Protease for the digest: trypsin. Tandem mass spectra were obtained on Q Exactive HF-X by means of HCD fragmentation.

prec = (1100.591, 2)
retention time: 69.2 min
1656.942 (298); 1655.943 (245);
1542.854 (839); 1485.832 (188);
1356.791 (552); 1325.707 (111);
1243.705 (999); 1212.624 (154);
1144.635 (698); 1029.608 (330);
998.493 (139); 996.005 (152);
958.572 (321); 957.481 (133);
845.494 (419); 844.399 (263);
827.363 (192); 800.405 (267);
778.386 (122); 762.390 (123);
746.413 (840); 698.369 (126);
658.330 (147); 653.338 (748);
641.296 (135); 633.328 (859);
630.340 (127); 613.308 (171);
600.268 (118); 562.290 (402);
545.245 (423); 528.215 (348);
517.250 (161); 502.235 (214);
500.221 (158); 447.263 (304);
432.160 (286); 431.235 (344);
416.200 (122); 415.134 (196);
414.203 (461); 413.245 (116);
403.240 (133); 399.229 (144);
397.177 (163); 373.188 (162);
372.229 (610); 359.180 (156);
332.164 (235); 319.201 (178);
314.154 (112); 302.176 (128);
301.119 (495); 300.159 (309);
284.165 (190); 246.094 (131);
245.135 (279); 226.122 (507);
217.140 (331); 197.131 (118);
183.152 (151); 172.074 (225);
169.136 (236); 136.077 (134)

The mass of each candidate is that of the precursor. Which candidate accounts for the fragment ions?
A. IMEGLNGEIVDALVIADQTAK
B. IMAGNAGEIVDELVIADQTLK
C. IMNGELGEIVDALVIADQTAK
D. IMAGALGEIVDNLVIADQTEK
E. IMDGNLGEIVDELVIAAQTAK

Option C, IMNGELGEIVDALVIADQTAK. Compare the matched b and y ions: 16 for A, 2 for B, 20 for C, 2 for D and 3 for E.

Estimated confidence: confident
Identified fragments: 172.074 -> internal NG, 217.140 -> a2, 245.135 -> b2, 246.094 -> internal MN, 300.159 -> internal GEL, 301.119 -> internal NGE, 302.176 -> y3-17, 319.201 -> y3, 359.180 -> b3, 399.229 -> internal GEIV, 413.245 -> internal LGEI, 414.203 -> internal NGEL, 416.200 -> b4, 432.160 -> internal MNGE, 447.263 -> y4, 517.250 -> a5, 528.215 -> b5-17, 545.245 -> b5, 562.290 -> y5, 630.340 -> a6, 633.328 -> y6, 658.330 -> b6, 746.413 -> y7, 827.363 -> b8-17, 844.399 -> b8, 957.481 -> b9, 958.572 -> y9, 1029.608 -> y10, 1144.635 -> y11, 1243.705 -> y12, 1356.791 -> y13, 1485.832 -> y14, 1542.854 -> y15, 1655.943 -> y16, 1656.942 -> y16+i